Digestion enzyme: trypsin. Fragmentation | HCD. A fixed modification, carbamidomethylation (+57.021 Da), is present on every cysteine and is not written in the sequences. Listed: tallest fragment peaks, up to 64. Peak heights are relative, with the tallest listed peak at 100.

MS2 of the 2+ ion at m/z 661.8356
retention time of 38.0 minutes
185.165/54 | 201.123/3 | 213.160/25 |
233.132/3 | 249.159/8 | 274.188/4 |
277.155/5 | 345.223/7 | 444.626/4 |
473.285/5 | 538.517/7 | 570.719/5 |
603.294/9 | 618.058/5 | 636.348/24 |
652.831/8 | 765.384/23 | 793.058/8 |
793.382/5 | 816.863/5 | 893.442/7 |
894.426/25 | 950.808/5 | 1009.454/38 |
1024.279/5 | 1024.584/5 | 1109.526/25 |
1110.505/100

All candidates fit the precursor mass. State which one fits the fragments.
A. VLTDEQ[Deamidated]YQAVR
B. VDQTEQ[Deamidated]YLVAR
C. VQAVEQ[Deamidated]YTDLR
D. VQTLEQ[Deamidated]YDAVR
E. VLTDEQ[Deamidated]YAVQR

Selected: A, VLTDEQ[Deamidated]YQAVR. Matches among the b and y ions: 9 for A, 1 for B, 0 for C, 2 for D and 7 for E.

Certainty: secure, 99%
Explained peaks:
ion	m/z
a2	185.165
b2	213.160
y2	274.188
y3	345.223
y4	473.285
y10-H2O 2+	603.294
y5	636.348
parent-H2O 2+	652.831
y6	765.384
y7	894.426
y8	1009.454
y9	1110.505